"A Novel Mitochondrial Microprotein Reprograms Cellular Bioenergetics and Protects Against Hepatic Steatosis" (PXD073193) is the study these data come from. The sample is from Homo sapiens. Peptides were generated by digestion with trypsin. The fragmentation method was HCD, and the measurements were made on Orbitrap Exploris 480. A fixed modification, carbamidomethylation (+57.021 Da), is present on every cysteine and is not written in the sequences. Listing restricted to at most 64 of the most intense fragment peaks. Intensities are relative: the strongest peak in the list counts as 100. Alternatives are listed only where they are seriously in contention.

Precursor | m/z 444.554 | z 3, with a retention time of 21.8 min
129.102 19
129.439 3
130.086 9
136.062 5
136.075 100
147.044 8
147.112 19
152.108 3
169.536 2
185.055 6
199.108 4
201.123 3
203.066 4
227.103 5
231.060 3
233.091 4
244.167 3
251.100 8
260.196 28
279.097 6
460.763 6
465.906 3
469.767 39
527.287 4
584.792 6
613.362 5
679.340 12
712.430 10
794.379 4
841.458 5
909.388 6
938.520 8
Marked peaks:
* 136.075 = Imm-Y
* 469.767 = y8++
* 260.196 = y2
* 147.112 = y1
* 129.102 = y1-H2O
* 679.340 = internal PEVQKD(-h2o)
* 712.430 = y6
* 130.086 = y1-NH3
* 251.100 = a2
* 938.520 = y8
* 279.097 = b2
* 584.792 = y10++
* 460.763 = y8-H2O++
* 227.103 = internal PE
* 613.362 = y5
* 527.287 = y9++
* 199.108 = internal PE-CO
* 203.066 = internal DD-CO
* 231.060 = internal DD
Possible identities:
1) YDDPEVQKD(-h2o)IK - 85%
2) something unlisted - 15%
Theoretical neutral mass: 1330.6405 Da; Matched intensity: 84%; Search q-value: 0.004; Protein match: Stress-70 protein, mitochondrial (HSPA9, P38646)